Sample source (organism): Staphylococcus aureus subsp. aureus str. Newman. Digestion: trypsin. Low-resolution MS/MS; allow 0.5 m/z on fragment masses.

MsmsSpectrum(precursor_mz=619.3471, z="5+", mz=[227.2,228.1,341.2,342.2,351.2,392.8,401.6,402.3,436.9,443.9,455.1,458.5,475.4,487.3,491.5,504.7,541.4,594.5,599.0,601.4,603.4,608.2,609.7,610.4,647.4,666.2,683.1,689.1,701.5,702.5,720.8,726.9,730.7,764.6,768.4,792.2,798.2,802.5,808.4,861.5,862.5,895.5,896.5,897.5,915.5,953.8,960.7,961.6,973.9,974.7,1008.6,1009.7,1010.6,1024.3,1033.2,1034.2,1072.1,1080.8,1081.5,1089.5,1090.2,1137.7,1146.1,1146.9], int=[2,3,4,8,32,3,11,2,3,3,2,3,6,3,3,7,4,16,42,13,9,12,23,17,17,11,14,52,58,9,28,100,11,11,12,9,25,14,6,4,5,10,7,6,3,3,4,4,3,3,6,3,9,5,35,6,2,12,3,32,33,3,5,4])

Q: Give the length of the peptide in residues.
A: Residues: 26.

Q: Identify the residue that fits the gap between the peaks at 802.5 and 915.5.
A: The gap amounts to 113.0; the matching residue is leucine or isoleucine (L/I) at residue mass 113.1.

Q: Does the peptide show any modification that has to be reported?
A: Yes, a heavy SILAC label on R4, a heavy SILAC label on R14, a heavy SILAC label on K25 and a heavy SILAC label on K26.

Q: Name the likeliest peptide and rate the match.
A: ETIR[Label:13C(6)15N(4)]HPETDEIIIR[Label:13C(6)15N(4)]PDELITPEIAK[Label:13C(6)15N(2)]K[Label:13C(6)15N(2)]
Probability correct: 99%
Runners-up: none

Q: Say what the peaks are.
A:
  351.2 y6^2+
  475.4 y4
  609.7 b10^2+
  647.4 b5
  666.2 b11^2+
  689.1 b17^3+
  701.5 y6
  702.5 y6 isotope
  726.9 b18^3+
  764.6 b19^3+
  768.4 y13^2+
  798.2 b20^3+
  802.5 y7
  862.5 b14^2+
  915.5 y8
  1010.6 y9-18
  1033.2 b17^2+
  1080.8 b18-18^2+
  1089.5 b9 or b18^2+
  1146.1 b19^2+

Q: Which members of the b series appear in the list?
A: b5, b10, b11, b14, b17, b18, b19 and b20.

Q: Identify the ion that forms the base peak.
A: Peak m/z 726.9 -> b18^3+: the first 18 residues (ETIRHPETDEIIIRPDEL), charge 3+.

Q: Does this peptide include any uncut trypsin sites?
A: Missed cleavages: none.

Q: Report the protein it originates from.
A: DNA-directed RNA polymerase subunit beta' (rpoC, P0C1T4), residues 854 to 879 (not unique: other genes encoding it, 1).